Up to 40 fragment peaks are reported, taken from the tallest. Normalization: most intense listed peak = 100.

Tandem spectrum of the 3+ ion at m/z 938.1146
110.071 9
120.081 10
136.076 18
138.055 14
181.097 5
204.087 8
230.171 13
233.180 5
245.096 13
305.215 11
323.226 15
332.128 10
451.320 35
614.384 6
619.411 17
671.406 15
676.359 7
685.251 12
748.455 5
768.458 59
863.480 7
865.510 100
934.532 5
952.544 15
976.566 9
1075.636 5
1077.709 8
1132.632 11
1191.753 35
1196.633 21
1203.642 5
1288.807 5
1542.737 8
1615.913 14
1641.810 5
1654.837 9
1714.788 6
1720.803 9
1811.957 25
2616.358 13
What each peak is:
mz,ion
120.081,Imm-F
136.076,Imm-Y
245.096,internal PM(ox)
305.215,intact tag
332.128,internal SPM(ox)
451.320,y1
614.384,y2
671.406,y3
768.458,y4
865.510,y5
934.532,y6-H2O
952.544,y6
1132.632,y8-CH4SO
1196.633,y8
Proposed peptide: YAYFNGC(cam)SSPTAPLSPM(ox)SPPGYK(tmtpro) (prob. 75%); else YAYFNGC(cam)SSPTAPLSP(ox)MSPPGYK(tmtpro) (prob. 15%)
Too few site-determining ions to place the modification firmly.
Species: Rattus norvegicus | Measured neutral mass: 2811.322 Da

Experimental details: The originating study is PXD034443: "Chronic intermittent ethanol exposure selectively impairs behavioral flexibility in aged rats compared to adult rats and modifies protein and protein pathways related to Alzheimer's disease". The analysed material came from Rattus norvegicus. Conditions of this sample: material: hippocampus; time: young adult (8 weeks old at start); tmt mix: ethanol gavage and water gavage rats; fraction: 3. Cleavage enzyme: trypsin. Spectrometer: Q Exactive HF.